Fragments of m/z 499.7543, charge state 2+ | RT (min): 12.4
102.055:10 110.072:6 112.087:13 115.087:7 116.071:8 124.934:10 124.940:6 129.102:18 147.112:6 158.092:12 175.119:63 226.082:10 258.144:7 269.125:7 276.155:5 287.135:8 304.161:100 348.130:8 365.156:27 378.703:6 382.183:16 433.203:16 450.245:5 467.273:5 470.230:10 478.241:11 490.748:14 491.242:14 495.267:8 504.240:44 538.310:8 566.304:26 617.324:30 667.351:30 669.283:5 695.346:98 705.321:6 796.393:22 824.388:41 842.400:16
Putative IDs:
  (-17.03)-QNRLAEER | 99%
Modified residues: cyclisation to pyroglutamate on the N-terminus
Chemical formula: C40H67N15O15
Calculated mass: 997.4941 Da
Mass error: -0.1 ppm
Intensity explained: 83%
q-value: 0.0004
Protein: Troponin T, cardiac muscle (TNNT2, P45379)
Residues: 159-166
Taxon: Homo sapiens
Stretches of unproven order: Q1-N2
Peak labels:
E immonium: 102.055
R-NH3 immonium: 112.087
y1-NH3: 158.092
y1: 175.119
b2: 226.082
y2-NH3: 287.135
y2: 304.161
b3-NH3: 365.156
y6-NH3++: 378.703
b3: 382.183
y3: 433.203
a4: 467.273
b4-NH3: 478.241
precursor-H2O++: 490.748
precursor-NH3++: 491.242
b4: 495.267
y4: 504.240
a5: 538.310
b5: 566.304
y5: 617.324
a6: 667.351
b6: 695.346
a7: 796.393
b7: 824.388

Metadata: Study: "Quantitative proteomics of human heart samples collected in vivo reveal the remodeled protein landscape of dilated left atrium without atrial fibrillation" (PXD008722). This one is from Homo sapiens. Sample details: material: right atrium biopsy; clinical group: mitral valve regurgitation; fraction: 5. Digestion was done with trypsin. Recorded with HCD fragmentation (instrument: Q Exactive).